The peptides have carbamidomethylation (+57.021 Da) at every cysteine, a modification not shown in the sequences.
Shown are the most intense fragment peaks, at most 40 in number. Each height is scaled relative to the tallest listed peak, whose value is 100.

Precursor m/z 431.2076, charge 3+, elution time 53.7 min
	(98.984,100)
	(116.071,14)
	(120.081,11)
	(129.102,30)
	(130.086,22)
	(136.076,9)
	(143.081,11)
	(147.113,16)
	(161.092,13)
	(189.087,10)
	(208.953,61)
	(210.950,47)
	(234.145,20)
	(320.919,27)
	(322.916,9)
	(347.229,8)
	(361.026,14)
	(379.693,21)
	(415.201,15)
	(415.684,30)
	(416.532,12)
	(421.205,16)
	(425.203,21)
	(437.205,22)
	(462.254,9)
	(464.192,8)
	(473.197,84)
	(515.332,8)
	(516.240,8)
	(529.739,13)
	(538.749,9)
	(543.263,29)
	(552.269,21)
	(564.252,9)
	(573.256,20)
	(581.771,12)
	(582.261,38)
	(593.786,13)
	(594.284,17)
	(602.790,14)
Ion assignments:
y1 +K: 147.113
y2 +S: 234.145
y3 +L: 347.229
y4 +D: 462.254
y9++: 552.269
y10++ +T: 602.790
b2 +ST: 189.087
y1-H2O: 129.102
y1-NH3: 130.086
y9-H2O++: 543.263
y10-H2O++: 593.786
y10-NH3++: 594.284
a2: 161.092
precursor-H2O+++: 425.203
imm Y: 136.076
Peptide matches: {"STLVIYDDLSK + a calcium ion in place of two protons (+37.947 Da) (site open)": "90%"}
From protein: ATP synthase subunit alpha (atpA, P27179)
Position in protein: 256-266
Taxon: Synechocystis sp.
Observed mass: 1290.601 Da

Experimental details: Taxon: Synechocystis sp. PCC 6803 substr. GT-S. The study aims to model the structure of the cyanobacterial phycobilisome core and its coupling to the photosystems. Isolated phycobilisome core preparations were cross-linked with an isotope-coded cross-linker, and the cross-links were identified by mass spectrometry. The cross-link restraints were combined with homology modeling. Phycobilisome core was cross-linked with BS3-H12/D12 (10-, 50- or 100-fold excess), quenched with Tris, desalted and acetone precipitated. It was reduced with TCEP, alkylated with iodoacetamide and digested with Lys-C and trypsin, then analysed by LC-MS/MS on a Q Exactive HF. Sample details: treatment: BS3 chemical cross-linking. Digestion was done with trypsin. MS/MS acquired on Q Exactive HF.